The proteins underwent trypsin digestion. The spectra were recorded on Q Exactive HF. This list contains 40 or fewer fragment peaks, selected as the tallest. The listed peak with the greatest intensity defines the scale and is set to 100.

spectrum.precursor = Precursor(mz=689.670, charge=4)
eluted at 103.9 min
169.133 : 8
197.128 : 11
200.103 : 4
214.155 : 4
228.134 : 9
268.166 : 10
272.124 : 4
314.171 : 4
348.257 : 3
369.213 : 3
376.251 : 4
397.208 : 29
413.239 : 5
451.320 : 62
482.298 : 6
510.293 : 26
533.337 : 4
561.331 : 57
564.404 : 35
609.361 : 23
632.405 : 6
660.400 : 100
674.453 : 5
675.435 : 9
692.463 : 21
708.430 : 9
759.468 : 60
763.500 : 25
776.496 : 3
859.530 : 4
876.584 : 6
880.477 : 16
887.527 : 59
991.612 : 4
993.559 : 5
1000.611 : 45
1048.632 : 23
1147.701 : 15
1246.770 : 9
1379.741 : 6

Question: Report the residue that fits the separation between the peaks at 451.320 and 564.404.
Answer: Gap of 113.084 observed, consistent with residue mass 113.084 for leucine or isoleucine (L/I).

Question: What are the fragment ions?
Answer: y1 at 451.320; y2 at 564.404; y3 at 692.463; y4 at 763.500; y5 at 876.584; y6 at 991.612; y7 at 1048.632; y8 at 1147.701; y9 at 1246.770; b1 at 376.251; b3 at 561.331; b4 at 660.400; b5 at 759.468; b6 at 887.527; b7 at 1000.611; y3-H2O at 674.453; y3-NH3 at 675.435; a1 at 348.257; a3 at 533.337; a4 at 632.405; a6 at 859.530; internal PV-CO at 169.133; internal PV at 197.128; internal AQ at 200.103; internal QV at 228.134; internal PVA at 268.166; internal VGD at 272.124; internal AEI at 314.171; internal PVAE at 397.208; internal VAEI at 413.239; internal PVAEI at 510.293; internal PVAEIV at 609.361

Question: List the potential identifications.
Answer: (tmtpro)-AGQVVQIPVAEIVVGDIAQIK(tmtpro)
Chance of being right: 99%

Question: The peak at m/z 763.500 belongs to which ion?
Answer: The peak at m/z 763.500 belongs to y4, i.e. the last 4 residues (AQIK), charge 1+.

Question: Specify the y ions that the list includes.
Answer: y1, y2, y3, y4, y5, y6, y7, y8 and y9.

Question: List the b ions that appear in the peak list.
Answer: b1, b3, b4, b5, b6 and b7.